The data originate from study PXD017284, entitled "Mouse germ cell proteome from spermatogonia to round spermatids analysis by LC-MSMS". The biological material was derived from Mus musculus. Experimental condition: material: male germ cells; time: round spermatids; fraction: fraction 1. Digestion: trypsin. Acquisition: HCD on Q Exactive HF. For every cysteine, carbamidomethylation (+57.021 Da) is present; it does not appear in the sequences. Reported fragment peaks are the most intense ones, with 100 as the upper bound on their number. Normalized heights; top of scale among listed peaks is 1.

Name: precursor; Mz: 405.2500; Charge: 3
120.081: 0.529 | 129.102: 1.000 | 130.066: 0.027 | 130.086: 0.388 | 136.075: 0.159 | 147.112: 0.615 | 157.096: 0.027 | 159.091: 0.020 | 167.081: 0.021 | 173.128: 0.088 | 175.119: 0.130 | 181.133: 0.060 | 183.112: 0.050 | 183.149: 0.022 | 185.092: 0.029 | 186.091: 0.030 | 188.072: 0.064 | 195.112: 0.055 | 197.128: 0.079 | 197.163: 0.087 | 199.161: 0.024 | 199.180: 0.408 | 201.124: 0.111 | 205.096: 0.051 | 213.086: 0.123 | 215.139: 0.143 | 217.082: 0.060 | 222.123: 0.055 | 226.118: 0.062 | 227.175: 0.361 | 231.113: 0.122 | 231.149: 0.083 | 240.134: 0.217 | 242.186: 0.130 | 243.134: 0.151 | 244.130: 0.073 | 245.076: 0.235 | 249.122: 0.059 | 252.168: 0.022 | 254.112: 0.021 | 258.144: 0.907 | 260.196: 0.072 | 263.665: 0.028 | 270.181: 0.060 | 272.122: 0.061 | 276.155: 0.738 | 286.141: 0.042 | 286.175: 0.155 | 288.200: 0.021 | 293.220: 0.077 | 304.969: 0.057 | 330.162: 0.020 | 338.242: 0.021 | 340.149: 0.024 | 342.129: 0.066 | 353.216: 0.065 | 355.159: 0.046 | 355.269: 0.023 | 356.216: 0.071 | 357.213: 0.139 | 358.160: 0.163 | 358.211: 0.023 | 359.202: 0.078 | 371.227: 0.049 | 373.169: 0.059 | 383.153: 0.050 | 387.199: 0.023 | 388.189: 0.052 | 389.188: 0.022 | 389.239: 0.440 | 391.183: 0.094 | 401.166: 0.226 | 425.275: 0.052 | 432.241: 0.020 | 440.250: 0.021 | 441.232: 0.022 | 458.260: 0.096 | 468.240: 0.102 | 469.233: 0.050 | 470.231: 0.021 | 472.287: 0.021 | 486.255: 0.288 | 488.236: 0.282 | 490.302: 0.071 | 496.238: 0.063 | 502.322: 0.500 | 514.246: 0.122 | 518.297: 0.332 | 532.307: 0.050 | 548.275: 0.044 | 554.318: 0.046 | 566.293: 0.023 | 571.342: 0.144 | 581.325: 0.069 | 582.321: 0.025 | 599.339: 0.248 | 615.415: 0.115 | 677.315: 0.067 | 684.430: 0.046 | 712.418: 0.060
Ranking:
1. LKDEILLIEK (confident)
Modified residues: none; Chemical formula: C56H100N12O17; Monoisotopic mass: 1212.7329 Da; Explained intensity: 49%; Order taken from the database: L1-K2
Fragment ions:
147.112 → y1
276.155 → y2
389.239 → y3
502.322 → y4
242.186 → b2
357.213 → b3
486.255 → b4
599.339 → b5
712.418 → b6
129.102 → y1-H2O
130.086 → y1-NH3
258.144 → y2-H2O
130.066 → y2-NH3++
371.227 → y3-H2O
468.240 → b4-H2O
469.233 → b4-NH3
581.325 → b5-H2O
458.260 → a4
571.342 → a5
684.430 → a6
340.149 → internal DEI-H2O
355.159 → internal KDE-H2O
356.216 → internal EIL
358.160 → internal DEI
373.169 → internal KDE